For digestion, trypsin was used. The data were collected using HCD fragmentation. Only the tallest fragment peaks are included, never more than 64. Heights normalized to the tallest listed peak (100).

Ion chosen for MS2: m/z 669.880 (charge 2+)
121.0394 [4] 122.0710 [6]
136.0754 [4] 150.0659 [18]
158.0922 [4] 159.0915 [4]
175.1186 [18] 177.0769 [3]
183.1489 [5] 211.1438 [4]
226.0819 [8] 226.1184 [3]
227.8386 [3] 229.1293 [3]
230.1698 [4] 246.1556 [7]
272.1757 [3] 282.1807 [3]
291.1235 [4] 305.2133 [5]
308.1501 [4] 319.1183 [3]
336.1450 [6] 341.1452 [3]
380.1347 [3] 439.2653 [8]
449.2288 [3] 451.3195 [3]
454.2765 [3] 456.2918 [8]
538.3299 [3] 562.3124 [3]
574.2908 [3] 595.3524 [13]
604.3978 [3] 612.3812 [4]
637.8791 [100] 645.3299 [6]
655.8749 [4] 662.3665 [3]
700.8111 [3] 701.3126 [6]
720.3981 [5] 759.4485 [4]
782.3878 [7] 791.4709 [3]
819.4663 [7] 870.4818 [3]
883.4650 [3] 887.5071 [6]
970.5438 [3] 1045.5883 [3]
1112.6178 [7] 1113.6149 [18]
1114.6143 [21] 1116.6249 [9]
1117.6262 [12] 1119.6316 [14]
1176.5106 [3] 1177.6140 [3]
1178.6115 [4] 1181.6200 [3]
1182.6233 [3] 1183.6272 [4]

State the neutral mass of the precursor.
It is 1337.745 Da, since (m/z − 1.00728) × 2 gives that value.

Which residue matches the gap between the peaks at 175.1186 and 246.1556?
The gap amounts to 71.0370; the matching residue is alanine (A) at residue mass 71.0371.

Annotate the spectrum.
175.12 y1 +R, 246.16 y2 +A, 456.29 y4 +PL, 612.38 y6 +GV, 759.45 y7 +F, 887.51 y8 +Q, 883.47 b5, 158.09 y1-NH3, 229.13 y2-NH3, 439.27 y4-NH3, 538.33 y5-NH3, 595.35 y6-NH3, 870.48 y8-NH3, 720.40 b4-CH4SO, 819.47 b5-CH4SO, 637.88 precursor-CH4SO(2+), 305.21 intact tag

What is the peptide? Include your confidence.
(+304.21)-M(+15.99)QFGVPLAR
Match probability: 99%

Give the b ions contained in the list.
b5.

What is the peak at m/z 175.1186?
The peak at m/z 175.1186 belongs to y1, i.e. the last residue (R), charge 1+.